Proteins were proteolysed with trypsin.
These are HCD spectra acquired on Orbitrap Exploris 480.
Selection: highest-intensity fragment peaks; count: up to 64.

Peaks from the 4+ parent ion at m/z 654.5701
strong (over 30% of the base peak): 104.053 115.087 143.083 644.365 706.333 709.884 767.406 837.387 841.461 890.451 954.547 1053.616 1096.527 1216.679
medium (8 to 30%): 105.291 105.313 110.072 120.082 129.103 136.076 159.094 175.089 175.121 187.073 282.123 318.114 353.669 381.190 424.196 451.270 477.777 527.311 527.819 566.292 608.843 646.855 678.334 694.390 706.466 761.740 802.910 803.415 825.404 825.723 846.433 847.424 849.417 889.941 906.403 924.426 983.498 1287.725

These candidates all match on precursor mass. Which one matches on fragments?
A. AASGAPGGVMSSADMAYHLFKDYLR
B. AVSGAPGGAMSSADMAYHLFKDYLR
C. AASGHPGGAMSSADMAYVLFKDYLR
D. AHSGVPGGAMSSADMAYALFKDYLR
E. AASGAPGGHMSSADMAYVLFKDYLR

Best fit: C
Totals of matched b and y ions: 8 for A, 7 for B, 23 for C, 7 for D and 21 for E.

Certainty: confident, 99%
Peak annotations: 104.053 = Imm-M | 110.072 = Imm-H | 115.087 = a(2)+ | 120.082 = Imm-F | 136.076 = Imm-Y | 143.083 = b(2)+ | 175.121 = y(1)+ | 187.073 = AD internal | 282.123 = SGH internal | 318.114 = ADM internal | 353.669 = b(9)++ | 424.196 = b(5)+ | 451.270 = y(3)+ | 477.777 = y(7)++ | 527.311 = y(8)++ | 566.292 = y(4)+ | 608.843 = y(9)++ | 644.365 = y(10)++ | 678.334 = a(9)+ | 694.390 = y(5)+ | 706.333 = b(9)+ | 709.884 = y(11)++ | 767.406 = y(12)++ | 802.910 = y(13)++ | 803.415 = y(13)++ isotope | 841.461 = y(6)+ | 846.433 = y(14)++ | 889.941 = y(15)++ | 906.403 = b(11)-H2O+ | 954.547 = y(7)+ | 1053.616 = y(8)+ | 1096.527 = y(20)++ | 1216.679 = y(9)+ | 1287.725 = y(10)+